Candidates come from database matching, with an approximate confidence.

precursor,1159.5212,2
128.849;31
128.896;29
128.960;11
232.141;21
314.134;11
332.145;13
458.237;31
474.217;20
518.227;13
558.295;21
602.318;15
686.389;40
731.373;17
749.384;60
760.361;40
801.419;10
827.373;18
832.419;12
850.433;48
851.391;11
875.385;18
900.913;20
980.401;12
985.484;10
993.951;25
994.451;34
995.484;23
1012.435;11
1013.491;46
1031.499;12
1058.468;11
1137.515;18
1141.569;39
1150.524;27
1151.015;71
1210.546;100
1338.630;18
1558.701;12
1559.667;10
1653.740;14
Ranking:
1) TTEWFGEEKPTHDNSTPEGR: 0.99
Modifications: none; Monoisotopic mass: 2317.0247 Da; Mass error: +1.3 ppm; Matched intensity: 52%; From protein: OmpA/MotB domain protein (Celly_1728, F0RBD0); Residues: 189-208; Organism: Cellulophaga lytica; Observed mass: 2317.028 Da; Order taken from the database: G6-E8, P10-T11, N14-T16, P17-E18, G19-R20
Peaks accounted for: 232.141: y2, 458.237: y4, 760.361: y7, 875.385: y8, 1012.435: y9, 1210.546: y11, 1338.630: y12, 1653.740: y15, 827.373: y15^2, 900.913: y16^2, 993.951: y17^2, 1058.468: y18^2, 332.145: b3, 518.227: b4, 980.401: b8, 1558.701: b13, 314.134: b3-H2O, 1150.524: p-H2O^2, 1151.015: p-NH3^2, 994.451: y17^2 iso1

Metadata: Species in the dataset: Cellulophaga lytica and Pseudosulfitobacter pseudonitzschiae. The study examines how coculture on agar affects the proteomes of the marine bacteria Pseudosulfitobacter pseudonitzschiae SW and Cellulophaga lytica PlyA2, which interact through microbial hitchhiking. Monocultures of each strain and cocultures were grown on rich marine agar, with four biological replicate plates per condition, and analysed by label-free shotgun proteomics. The sample: material: cells from agar colonies; medium: RMAR agar (1.2% agar). For digestion, trypsin was used. Run on Orbitrap Exploris 480, fragmented with HCD.